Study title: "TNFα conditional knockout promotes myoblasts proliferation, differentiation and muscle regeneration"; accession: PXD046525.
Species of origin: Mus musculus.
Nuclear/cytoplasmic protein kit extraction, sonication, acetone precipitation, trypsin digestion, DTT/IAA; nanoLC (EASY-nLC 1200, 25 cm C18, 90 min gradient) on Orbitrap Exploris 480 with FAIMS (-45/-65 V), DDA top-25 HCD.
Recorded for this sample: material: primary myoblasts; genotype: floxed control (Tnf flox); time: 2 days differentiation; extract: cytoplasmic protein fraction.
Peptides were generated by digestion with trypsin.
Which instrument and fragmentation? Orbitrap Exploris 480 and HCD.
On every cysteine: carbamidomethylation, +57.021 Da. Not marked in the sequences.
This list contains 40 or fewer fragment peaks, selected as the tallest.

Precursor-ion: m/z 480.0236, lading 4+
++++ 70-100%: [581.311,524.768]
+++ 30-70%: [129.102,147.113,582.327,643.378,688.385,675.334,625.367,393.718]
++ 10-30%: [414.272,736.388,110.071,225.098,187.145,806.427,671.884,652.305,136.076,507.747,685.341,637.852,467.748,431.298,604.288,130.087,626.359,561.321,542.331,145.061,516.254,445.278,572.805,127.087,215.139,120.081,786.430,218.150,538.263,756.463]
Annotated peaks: 147.113 (y1 +K); 445.278 (y5); 806.427 (y8 +SHH); 467.748 (y9²⁺ +Q); 524.768 (y10²⁺ +N); 581.311 (y11²⁺ +L); 637.852 (y12²⁺ +L); 414.272 (b4); 542.331 (b5 +Q); 643.378 (b6 +T); 756.463 (b7 +L); 129.102 (y1-H2O); 130.087 (y1-NH3); 516.254 (y10-NH3²⁺); 625.367 (b6-H2O); 187.145 (internal-TI-CO); 215.139 (internal-TI); 225.098 (internal-SH); 110.071 (imm. H)
Interpretation: KATIQTLLNQSHHGAGIK
P(correct): 0.99
Precursor mass error: +3.2 ppm | Neutral mass: 1916.065 Da | Residues whose order the peaks leave open: K1-I4, S11-H13, G14-I17